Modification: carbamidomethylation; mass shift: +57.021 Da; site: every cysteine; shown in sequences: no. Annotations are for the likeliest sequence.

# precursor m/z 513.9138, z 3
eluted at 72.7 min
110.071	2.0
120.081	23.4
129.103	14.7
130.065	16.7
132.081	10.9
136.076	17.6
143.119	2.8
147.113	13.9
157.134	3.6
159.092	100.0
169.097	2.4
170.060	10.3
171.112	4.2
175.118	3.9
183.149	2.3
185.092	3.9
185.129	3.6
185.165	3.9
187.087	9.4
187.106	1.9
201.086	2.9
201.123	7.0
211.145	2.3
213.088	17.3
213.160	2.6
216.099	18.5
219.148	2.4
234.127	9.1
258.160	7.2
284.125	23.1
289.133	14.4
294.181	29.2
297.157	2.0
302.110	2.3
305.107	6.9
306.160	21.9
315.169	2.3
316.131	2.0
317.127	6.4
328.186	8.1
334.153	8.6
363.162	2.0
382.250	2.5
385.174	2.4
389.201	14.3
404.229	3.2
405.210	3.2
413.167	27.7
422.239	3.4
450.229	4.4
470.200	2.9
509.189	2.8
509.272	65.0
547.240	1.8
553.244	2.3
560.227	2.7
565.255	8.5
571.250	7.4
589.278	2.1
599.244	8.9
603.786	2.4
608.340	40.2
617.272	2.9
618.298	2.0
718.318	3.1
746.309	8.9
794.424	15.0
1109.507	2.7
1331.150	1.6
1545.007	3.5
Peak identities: 147.11 is y1 +K, 294.18 is y2 +F, 422.24 is y3 +Q, 509.27 is y4 +S, 608.34 is y5 +V, 794.42 is y6 +W, 1109.51 is y9 +DAE, 603.79 is y10^2 +P, 334.15 is b2 +WF, 617.27 is b5 +PDA, 746.31 is b6 +E, 129.10 is y1-H2O, 404.23 is y3-H2O, 405.21 is y3-NH3, 389.20 is y6-NH3^2, 306.16 is a2, 589.28 is a5, 718.32 is a6, 169.10 is int VS-H2O, 185.09 is int PD-CO, 187.11 is int VS, 201.09 is int AE, 213.09 is int PD, 216.10 is int SQ, 284.13 is int PDA, 297.16 is int VSQ-H2O, 315.17 is int VSQ, 316.13 is int EW, 413.17 is int PDAE, 599.24 is int PDAEW, 120.08 is immonium F, 159.09 is immonium W
Matches:
1) WFPDAEWVSQFK	very high
Mods: none
Monoisotopic mass: 1538.7194 Da
Mass error: +0.1 ppm
Bonds covered: 9 of 11
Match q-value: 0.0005
Protein's organism: Psylliodes chrysocephalus
Residues whose order the peaks leave open: W1-F2, D4-A5

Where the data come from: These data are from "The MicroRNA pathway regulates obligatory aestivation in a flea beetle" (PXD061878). Sampled organism(s): Psylliodes chrysocephalus. Sample details: material: whole body, adult females (pool of 4). The peptides result from digestion with trypsin. MS2 spectra: HCD, acquired on Q Exactive.